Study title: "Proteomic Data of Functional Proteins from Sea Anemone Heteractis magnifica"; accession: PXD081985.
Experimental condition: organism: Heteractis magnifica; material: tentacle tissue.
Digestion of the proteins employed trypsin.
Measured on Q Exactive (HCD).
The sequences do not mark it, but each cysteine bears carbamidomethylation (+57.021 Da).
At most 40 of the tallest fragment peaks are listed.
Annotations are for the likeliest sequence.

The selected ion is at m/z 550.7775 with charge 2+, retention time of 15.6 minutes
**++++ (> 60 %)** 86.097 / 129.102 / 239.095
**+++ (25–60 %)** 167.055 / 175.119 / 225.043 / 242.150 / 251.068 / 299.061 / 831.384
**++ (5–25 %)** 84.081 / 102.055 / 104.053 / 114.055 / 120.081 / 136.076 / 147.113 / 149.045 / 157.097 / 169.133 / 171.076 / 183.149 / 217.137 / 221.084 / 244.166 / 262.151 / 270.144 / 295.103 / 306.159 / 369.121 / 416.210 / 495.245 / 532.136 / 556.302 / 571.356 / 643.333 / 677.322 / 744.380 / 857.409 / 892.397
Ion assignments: [(86.097, "Imm-L/I"), (104.053, "Imm-M"), (114.055, "b1"), (171.076, "b2"), (175.119, "y1"), (242.150, "a3"), (270.144, "b3"), (306.159, "y2"), (416.210, "y7++"), (556.302, "y4"), (643.333, "y5"), (744.380, "y6")]
Leading candidate: [+42.0106]-AGVSTSHLMR [99%]
Elemental formula: C45H77N15O15S | Cleavages seen: 8 of 9 | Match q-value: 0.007 | Precursor neutral mass: 1099.540 Da